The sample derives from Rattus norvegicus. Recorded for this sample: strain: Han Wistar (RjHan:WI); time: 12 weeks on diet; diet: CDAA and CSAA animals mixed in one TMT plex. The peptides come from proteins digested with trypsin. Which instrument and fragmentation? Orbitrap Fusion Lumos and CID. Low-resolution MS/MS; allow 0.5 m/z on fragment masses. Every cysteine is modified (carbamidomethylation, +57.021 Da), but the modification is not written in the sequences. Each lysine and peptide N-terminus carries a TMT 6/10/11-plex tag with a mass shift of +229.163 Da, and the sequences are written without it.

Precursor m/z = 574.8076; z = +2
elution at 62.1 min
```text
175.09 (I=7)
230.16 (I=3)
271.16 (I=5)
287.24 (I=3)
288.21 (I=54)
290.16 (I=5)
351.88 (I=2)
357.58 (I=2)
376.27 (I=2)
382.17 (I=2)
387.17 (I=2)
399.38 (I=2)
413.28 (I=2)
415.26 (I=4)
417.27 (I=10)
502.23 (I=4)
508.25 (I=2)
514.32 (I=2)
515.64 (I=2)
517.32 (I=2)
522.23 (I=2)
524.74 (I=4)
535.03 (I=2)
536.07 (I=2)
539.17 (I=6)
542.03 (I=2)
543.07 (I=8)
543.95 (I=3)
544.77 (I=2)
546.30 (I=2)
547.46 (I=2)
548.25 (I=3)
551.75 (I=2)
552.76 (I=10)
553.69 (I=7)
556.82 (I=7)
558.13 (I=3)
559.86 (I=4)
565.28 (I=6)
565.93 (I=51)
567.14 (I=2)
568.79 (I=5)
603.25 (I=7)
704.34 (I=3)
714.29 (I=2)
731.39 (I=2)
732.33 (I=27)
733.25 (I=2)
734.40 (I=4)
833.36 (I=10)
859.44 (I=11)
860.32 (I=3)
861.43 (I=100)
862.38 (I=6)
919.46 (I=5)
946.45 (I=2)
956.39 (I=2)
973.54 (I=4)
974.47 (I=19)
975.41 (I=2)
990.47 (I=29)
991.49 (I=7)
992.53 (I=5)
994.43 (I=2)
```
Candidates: {"GQSTEELR": "99%"}
Mods: only the fixed ones
Elemental formula: C44[13C]4H82N13[15N]O18
Monoisotopic mass: 1147.6036 Da
Error: -2.6 ppm
Cleavages seen: 7 of 7
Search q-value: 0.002
Peak identities:
y1+: 175.09
y2-NH3+: 271.16
b1+: 287.24
y2+: 288.21
b2+: 415.26
y3+: 417.27
b3+: 502.23
precursor-H2O++: 565.93
b4+: 603.25
a5+: 704.34
b5-H2O+: 714.29
b5+: 732.33
b5+ isotope: 733.25
y6+: 734.40
a6+: 833.36
b6+: 861.43
a7+: 946.45
b7+: 974.47
b7+ isotope: 975.41